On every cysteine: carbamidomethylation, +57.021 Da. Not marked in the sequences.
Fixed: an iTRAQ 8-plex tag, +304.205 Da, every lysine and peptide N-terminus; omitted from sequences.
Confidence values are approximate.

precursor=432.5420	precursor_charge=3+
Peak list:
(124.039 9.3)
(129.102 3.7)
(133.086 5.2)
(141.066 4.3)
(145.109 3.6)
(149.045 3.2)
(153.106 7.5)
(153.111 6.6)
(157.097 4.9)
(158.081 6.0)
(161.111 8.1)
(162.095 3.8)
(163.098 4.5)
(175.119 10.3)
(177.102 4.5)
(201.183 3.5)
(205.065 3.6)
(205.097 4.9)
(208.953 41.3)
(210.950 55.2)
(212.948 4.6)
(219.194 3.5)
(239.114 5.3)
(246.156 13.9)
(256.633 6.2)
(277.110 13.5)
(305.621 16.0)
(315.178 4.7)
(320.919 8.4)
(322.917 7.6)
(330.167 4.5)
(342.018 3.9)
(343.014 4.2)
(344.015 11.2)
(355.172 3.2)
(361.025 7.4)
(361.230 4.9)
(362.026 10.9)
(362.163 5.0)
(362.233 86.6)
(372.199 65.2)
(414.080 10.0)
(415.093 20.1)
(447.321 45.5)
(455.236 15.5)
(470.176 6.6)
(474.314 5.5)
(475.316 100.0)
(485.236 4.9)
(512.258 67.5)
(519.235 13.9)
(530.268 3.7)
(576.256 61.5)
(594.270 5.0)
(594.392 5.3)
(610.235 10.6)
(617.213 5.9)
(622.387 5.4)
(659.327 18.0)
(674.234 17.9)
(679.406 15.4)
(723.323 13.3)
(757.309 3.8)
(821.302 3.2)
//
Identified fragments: 175.12 is y1, 177.10 is FG-CO internal, 205.07 is GM(+15.99) internal, 205.10 is FG internal, 246.16 is y2, 315.18 is y3-H3PO4, 362.16 is y7-H3PO4(2+), 362.23 is b1, 372.20 is y4-H3PO4, 447.32 is a2, 470.18 is y4, 475.32 is b2, 519.24 is y5-H3PO4, 576.26 is y6-H3PO4, 594.39 is a3, 610.24 is y6-CH4SO, 617.21 is y5, 622.39 is b3, 674.23 is y6, 679.41 is b4, 723.32 is y7-H3PO4, 757.31 is y7-CH4SO, 821.30 is y7
Likeliest peptide: GLFGM(+15.99)GS(+79.97)AR - firm, 99%
Modified residues: oxidation on M5 and phosphorylation on S7
Calculated mass: 1294.6048 Da
Mass error: -0.5 ppm
Explained intensity: 54%
Bond coverage: 7 of 8

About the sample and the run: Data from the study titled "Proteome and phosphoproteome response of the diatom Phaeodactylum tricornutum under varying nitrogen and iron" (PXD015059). The origin of the sample is Phaeodactylum tricornutum. Sample conditions: material: cells; fraction: fraction 2. Instrument used: LTQ Orbitrap Velos.